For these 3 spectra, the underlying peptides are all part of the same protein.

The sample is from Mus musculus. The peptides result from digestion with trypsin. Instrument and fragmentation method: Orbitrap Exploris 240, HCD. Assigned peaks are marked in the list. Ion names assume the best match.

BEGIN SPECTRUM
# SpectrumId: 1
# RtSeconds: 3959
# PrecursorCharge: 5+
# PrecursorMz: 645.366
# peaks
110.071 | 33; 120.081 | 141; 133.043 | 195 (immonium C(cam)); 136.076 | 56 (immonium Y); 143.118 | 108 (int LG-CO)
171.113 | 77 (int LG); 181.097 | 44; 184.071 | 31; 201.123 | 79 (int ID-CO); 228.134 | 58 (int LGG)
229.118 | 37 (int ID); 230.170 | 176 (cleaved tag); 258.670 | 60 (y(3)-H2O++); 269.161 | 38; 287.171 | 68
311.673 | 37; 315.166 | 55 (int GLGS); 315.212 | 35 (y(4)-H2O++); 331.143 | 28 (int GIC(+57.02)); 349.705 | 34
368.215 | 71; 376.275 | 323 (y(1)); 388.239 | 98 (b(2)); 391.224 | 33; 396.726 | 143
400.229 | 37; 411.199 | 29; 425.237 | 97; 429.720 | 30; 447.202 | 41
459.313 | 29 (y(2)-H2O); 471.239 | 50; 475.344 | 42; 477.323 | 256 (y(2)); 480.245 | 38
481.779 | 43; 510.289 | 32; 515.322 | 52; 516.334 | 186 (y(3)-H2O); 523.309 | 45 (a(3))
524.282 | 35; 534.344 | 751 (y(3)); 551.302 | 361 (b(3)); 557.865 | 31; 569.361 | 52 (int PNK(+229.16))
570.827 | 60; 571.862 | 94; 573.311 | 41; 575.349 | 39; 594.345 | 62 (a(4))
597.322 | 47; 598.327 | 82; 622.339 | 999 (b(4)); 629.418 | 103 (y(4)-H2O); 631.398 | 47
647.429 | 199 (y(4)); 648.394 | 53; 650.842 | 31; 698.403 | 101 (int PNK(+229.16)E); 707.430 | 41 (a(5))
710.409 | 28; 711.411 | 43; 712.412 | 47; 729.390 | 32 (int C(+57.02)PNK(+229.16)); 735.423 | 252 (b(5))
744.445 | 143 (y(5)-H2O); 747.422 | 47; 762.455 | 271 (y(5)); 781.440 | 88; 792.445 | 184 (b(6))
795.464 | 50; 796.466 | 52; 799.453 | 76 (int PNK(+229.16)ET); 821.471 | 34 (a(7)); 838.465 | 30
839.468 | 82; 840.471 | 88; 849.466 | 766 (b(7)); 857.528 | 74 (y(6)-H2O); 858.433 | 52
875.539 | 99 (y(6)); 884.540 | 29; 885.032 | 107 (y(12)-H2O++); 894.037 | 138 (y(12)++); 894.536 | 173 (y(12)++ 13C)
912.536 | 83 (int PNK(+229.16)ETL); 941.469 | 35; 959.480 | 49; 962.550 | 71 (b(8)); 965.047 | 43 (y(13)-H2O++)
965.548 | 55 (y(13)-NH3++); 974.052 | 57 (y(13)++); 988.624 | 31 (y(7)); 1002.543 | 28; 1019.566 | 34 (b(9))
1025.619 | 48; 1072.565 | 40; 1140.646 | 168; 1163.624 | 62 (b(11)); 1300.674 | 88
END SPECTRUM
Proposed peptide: (+229.16)-SAYALGGLGSGIC(+57.02)PNK(+229.16)ETLIDLGTK(+229.16)
Confidence: high

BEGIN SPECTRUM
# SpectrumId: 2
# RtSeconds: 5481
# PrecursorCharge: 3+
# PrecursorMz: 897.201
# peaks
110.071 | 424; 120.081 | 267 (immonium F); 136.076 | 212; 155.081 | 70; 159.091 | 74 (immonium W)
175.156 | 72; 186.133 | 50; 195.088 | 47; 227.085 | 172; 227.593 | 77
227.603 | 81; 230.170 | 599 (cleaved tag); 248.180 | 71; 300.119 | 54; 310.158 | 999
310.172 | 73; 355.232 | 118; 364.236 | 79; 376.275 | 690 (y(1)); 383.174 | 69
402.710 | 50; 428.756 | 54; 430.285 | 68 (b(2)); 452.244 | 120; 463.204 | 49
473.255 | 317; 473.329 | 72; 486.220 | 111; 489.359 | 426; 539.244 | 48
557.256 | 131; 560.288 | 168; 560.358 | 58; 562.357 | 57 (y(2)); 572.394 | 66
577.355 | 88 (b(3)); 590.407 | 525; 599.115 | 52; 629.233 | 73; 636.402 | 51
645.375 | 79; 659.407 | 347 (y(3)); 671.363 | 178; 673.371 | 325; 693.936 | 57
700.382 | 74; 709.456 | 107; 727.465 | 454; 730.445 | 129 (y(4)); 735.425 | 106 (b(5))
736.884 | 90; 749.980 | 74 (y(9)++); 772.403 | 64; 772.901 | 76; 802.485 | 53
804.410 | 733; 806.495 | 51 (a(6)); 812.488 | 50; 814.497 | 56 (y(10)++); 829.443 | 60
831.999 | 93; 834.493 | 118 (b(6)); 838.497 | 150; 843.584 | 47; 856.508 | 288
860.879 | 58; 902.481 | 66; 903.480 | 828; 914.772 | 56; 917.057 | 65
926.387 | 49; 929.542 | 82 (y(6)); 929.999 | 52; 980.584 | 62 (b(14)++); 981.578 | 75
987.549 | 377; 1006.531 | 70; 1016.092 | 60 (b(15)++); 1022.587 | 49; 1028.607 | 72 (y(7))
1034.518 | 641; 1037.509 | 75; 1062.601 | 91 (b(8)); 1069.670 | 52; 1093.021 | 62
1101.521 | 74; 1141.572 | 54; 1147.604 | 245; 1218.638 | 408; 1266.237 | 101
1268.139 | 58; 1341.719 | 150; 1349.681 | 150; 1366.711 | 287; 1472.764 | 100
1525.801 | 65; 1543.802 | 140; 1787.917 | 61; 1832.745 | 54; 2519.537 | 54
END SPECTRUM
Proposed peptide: (+229.16)-SIFSAVLDELK(+229.16)VAQAPWK(+229.16)
Confidence: high

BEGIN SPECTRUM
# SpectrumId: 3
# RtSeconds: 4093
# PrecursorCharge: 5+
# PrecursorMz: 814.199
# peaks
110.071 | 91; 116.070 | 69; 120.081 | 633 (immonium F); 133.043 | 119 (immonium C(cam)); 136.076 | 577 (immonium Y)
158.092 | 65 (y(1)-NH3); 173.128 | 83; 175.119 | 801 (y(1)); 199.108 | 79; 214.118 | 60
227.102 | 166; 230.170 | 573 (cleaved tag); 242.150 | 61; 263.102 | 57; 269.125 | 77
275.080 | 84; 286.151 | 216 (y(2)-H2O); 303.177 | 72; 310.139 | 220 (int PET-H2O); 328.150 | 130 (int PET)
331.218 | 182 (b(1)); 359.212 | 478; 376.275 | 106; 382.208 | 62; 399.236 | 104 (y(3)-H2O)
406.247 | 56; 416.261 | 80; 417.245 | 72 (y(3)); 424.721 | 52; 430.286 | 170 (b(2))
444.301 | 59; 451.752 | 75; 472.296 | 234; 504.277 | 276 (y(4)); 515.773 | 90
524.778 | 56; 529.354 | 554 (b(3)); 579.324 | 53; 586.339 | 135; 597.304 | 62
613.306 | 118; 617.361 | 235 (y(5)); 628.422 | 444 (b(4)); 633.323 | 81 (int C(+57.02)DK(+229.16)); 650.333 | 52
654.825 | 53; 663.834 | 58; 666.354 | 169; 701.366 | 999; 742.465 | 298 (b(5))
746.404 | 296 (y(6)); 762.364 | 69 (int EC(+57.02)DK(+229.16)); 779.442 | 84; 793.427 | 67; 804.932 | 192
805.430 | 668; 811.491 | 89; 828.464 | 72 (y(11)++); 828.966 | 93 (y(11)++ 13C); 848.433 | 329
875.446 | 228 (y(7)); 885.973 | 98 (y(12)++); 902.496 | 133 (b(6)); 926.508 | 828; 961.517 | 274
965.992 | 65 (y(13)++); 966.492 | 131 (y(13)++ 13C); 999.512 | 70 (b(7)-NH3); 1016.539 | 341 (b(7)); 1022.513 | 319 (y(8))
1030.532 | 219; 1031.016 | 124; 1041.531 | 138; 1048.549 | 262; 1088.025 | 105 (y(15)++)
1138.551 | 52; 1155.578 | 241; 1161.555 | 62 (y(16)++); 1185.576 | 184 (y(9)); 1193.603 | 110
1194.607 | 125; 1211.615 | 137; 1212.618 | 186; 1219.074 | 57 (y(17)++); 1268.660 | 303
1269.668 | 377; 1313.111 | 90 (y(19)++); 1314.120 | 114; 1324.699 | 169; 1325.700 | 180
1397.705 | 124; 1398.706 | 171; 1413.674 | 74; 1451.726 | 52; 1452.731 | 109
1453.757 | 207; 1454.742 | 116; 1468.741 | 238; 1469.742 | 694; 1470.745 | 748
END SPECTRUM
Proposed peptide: (+229.16)-TVVVNC(+57.02)NPETVSTDFDEC(+57.02)DK(+229.16)LYFEELSLER
Confidence: high
Further peaks fit a co-eluting peptide: (+229.16)-ELNDFISYLQR, 2+, precursor 813.94. Ions: y(2) = 303.177, y(3) = 416.261, b(2) = 472.296, y(4) = 579.324, b(3) = 586.339, y(5) = 666.354, b(4) = 701.366, y(6) = 779.442, b(5) = 848.433, y(7) = 926.508, b(6) = 961.517, y(8) = 1041.531, b(7) = 1048.549, y(9) = 1155.578, b(8) = 1211.615, y(10) = 1268.660, b(9) = 1324.699

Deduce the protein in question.
Carbamoyl-phosphate synthase [ammonia], mitochondrial (Cps1, Q8C196).

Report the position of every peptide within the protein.
SAYALGGLGSGICPNKETLIDLGTK (588-612), TVVVNCNPETVSTDFDECDKLYFEELSLER (1010-1039), SIFSAVLDELKVAQAPWK (1090-1107).

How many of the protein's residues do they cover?
Coverage 5% (73/1500 residues).